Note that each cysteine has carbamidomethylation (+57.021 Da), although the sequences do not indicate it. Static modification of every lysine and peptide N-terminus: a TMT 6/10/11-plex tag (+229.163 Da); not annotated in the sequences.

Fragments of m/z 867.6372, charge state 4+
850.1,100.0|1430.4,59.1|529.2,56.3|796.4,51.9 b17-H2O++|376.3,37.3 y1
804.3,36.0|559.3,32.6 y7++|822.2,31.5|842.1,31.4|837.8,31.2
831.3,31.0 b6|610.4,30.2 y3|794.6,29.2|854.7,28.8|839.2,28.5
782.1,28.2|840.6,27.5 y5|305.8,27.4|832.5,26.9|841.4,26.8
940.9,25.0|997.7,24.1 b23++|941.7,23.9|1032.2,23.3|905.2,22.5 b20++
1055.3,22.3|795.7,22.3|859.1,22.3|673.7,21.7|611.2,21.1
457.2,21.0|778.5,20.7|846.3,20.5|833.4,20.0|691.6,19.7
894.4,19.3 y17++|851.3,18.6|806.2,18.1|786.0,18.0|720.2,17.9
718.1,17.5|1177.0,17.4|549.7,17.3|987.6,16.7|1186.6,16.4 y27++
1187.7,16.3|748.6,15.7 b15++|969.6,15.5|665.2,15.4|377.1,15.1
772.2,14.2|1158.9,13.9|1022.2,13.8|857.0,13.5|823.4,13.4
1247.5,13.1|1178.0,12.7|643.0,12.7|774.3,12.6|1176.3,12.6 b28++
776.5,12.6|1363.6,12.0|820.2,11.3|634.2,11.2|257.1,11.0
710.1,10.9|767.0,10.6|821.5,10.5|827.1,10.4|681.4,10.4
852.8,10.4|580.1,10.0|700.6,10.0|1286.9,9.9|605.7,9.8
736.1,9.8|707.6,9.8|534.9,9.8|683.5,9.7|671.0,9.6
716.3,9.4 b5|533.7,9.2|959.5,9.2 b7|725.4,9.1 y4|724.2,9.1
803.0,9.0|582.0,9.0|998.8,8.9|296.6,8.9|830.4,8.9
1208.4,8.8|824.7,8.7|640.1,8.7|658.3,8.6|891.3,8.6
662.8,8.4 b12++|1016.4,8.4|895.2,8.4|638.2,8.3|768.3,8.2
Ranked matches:
1) T(fo)DNAGDQHGGGGGGGGGAGAAGGGGGGENYDDPHK, probability 85%
Mods: formylation on T1 | Elemental formula: C133[13C]8H209N45[15N]2O56 | Monoisotopic mass: 3466.5160 Da | Precursor mass error: +1.1 ppm | Matched intensity: 19% | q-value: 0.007 | From protein: Heterogeneous nuclear ribonucleoprotein L (HNRNPL, P14866) | Residues: 63-97 | Organism: Homo sapiens | Observed mass: 3466.520 Da | Order not fixed by the main ion series: T1-G5, G16-A18, G19-A20, A21-G23, G24-E28, N29-Y30, P33-H34

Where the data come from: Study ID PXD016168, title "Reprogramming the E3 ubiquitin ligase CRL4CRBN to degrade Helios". Sampled organism(s): Homo sapiens. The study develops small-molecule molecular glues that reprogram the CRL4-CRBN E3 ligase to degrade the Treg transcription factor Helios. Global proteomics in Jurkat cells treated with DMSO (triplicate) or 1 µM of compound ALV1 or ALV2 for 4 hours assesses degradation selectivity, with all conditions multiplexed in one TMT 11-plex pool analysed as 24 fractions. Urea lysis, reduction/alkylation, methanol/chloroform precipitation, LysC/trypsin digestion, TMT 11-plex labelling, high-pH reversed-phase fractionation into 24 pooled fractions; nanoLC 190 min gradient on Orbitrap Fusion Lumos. Experimental condition: run type: fraction series; strain: Jurkat; material: cells; health: T-cell acute lymphoblastic leukemia cell line; time: 4 hours; tmt channels: vehicle (DMSO) x3, ALV1 1 µM, ALV2 1 µM; fraction: 7. Digested with trypsin. Instrument and fragmentation method: Orbitrap Fusion Lumos, CID. Fragment m/z values are accurate only to about 0.5.